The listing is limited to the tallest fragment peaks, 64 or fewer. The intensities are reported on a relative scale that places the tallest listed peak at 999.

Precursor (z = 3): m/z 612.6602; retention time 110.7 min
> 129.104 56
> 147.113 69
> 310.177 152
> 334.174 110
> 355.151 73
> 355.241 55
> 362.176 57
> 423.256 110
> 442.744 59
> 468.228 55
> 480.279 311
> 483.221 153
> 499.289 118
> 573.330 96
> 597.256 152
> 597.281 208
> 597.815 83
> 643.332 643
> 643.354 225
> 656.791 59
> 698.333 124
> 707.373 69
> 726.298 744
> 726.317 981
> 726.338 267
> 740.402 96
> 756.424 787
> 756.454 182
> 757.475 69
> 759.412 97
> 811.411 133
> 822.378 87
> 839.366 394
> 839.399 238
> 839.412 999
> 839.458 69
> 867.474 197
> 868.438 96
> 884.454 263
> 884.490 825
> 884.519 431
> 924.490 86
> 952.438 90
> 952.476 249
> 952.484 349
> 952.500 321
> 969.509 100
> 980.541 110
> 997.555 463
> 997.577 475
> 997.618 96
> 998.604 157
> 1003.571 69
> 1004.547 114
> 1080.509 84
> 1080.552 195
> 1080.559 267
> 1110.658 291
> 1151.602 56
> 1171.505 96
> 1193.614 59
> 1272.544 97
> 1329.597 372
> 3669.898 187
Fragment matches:
ion	m/z
y1 +K	147.113
y2 +Y	310.177
y3 +L	423.256
y4 +G	480.279
y5 +Y	643.354
y6 +L	756.424
y7 +Q	884.490
y7++	442.744
y8 +L	997.577
y8++	499.289
y9 +L	1110.658
b5	597.281
b6 +E	726.317
b7 +L	839.399
b8 +L	952.484
b9 +Q	1080.552
b10 +L	1193.614
b12++ +YG	707.373
y1-H2O	129.104
y7-NH3	867.474
y8-NH3	980.541
b6-NH3++	355.151
b7-NH3	822.378
b8-NH3++	468.228
a7	811.411
a8	924.490
int. LYG	334.174
Interpretation: RPDNNELLQLYGLYK
P(correct): 99%
Runners-up: none
Formula: C83H130N22O25 | Theoretical neutral mass: 1834.9577 Da | Intensity explained: 45% | Bond coverage: 10 of 14 | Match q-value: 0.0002 | Observed mass: 1834.959 Da

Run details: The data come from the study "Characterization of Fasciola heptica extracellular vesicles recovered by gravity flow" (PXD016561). Sampled organism(s): Fasciola hepatica. Recorded for this sample: material: extracellular vesicles from excretory-secretory products; time: adult stage, 5 h culture; extract: gravity flow dialysis isolation. The sample was digested using trypsin.